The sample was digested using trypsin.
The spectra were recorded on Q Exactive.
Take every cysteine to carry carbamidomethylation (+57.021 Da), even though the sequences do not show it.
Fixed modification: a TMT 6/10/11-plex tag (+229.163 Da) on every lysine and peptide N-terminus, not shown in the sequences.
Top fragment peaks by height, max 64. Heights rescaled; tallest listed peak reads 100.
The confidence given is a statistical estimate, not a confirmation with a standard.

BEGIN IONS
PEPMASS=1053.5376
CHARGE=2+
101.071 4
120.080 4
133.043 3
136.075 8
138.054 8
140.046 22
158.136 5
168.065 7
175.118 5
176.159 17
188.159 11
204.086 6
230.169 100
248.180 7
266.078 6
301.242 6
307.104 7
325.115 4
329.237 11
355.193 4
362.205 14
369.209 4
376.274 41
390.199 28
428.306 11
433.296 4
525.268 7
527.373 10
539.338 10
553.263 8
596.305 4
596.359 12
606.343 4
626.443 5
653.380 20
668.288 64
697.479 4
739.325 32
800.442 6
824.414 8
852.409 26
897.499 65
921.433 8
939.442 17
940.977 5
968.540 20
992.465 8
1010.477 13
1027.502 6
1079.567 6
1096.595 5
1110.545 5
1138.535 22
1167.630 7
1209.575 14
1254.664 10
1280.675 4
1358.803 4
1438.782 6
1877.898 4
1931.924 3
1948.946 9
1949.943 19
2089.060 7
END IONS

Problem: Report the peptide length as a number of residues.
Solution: A total of 15 residues.

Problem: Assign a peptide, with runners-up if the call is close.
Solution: {"CYDALSAQAPFGGYK": "very strong, 99%"}

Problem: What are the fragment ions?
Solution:
  376.27 y1
  539.34 y2
  596.36 y3
  653.38 y4
  800.44 y5
  897.50 y6
  968.54 y7
  1096.60 y8
  1167.63 y9
  1254.66 y10
  1438.78 y12
  390.20 b1
  553.26 b2
  668.29 b3
  739.33 b4
  852.41 b5
  939.44 b6
  1010.48 b7
  1138.54 b8
  1209.58 b9
  1079.57 y8-NH3
  921.43 b6-H2O
  992.47 b7-H2O
  362.21 a1
  525.27 a2
  824.41 a5
  1110.55 a8
  101.07 imm. Q
  120.08 imm. F
  133.04 imm. C(cam)
  136.08 imm. Y
  230.17 intact tag

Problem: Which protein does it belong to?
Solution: Aldehyde dehydrogenase domain-containing protein (NEMVEDRAFT_v1g179476, A7RLS5), residues 478 to 492.

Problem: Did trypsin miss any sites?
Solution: None.

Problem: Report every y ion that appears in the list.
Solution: y1, y2, y3, y4, y5, y6, y7, y8, y9, y10 and y12.